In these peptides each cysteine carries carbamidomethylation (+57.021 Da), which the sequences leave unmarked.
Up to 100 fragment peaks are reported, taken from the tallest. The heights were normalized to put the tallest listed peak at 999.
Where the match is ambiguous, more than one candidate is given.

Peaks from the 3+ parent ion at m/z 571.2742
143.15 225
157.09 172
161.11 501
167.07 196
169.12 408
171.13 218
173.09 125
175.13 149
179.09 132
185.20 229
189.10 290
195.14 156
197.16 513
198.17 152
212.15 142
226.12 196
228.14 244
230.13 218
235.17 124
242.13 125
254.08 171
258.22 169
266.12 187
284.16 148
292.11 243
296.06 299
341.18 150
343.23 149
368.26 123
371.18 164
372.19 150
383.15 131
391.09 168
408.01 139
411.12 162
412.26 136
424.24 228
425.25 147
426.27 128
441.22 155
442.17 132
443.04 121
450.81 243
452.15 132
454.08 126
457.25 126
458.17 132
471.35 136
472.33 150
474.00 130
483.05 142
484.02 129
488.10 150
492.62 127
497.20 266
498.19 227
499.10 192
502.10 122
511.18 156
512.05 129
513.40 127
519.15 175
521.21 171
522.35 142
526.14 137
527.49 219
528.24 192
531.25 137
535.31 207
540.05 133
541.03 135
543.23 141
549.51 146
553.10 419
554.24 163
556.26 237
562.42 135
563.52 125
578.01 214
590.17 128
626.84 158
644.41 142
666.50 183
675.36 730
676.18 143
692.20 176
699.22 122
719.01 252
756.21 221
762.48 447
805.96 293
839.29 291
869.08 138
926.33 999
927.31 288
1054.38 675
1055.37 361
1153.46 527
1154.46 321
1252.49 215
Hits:
1. TSSSPVVKSFNRNEC (confidence 0.99)
PTMs: only the fixed ones
Chemical formula: C70H114N22O26S
Monoisotopic mass: 1710.7995 Da
Explained intensity: 32%
Bond coverage: 11 of 14
Precursor neutral mass: 1710.801 Da
Residues whose order the peaks leave open: N11-E14
Assignments: {"y1": 179.09, "y5": 692.20, "y6": 839.29, "y7": 926.33, "y8": 1054.38, "y9": 1153.46, "y10": 1252.49, "y10++": 626.84, "y11++": 675.36, "y12++": 719.01, "y13++": 762.48, "y14++": 805.96, "b2": 189.10, "a2": 161.11, "a6": 531.25, "y7 isotope": 927.31, "y8 isotope": 1055.37, "y9 isotope": 1154.46}

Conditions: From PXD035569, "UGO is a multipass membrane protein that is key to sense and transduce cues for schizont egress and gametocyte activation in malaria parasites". The sample derives from Plasmodium berghei ANKA. Sample conditions: strain: ANKA; material: purified gametocytes; extract: co-immunoprecipitation, on-bead trypsin digest. For digestion, trypsin was used. Measurements were performed with Orbitrap Fusion Lumos as the instrument. Fragment m/z values are accurate only to about 0.5.